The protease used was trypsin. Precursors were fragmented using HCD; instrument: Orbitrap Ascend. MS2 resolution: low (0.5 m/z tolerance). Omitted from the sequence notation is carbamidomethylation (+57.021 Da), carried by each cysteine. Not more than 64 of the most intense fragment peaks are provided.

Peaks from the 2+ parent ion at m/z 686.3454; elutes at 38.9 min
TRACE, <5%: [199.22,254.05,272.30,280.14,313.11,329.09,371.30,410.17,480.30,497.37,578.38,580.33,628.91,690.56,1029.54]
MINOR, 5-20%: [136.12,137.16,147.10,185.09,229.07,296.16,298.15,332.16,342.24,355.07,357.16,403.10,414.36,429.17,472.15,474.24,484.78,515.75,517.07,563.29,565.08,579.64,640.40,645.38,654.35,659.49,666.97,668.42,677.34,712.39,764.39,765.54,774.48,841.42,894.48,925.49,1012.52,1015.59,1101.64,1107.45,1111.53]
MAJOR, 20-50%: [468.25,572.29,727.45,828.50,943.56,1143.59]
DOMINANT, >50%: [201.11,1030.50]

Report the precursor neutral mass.
The expression (m/z − 1.00728) × 2 evaluates to 1370.676 Da.

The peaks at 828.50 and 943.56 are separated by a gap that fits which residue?
A residue mass of 115.03, that of aspartate (D), matches the observed gap of 115.06.

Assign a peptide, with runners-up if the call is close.
DIISDTSGDFR(+10)K(+8) (very strong, 99%)

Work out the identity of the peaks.
- 468.25: y3
- 640.40: y5
- 727.45: y6
- 828.50: y7
- 943.56: y8
- 472.15: y8++
- 1030.50: y9
- 515.75: y9++
- 1143.59: y10
- 572.29: y10++
- 628.91: y11++
- 229.07: b2
- 342.24: b3
- 429.17: b4
- 645.38: b6
- 137.16: y1-H2O
- 925.49: y8-H2O
- 1012.52: y9-H2O
- 563.29: y10-H2O++
- 201.11: a2
- 677.34: prec-H2O++

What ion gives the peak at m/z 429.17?
The peak at m/z 429.17 is the ion b4, which here means the first 4 residues (DIIS), charge 1+.

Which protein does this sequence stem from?
Annexin A2 (ANXA2, P07355), residues 158 to 169; it is shared, with other genes numbering 1.

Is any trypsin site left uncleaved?
The peptide contains none.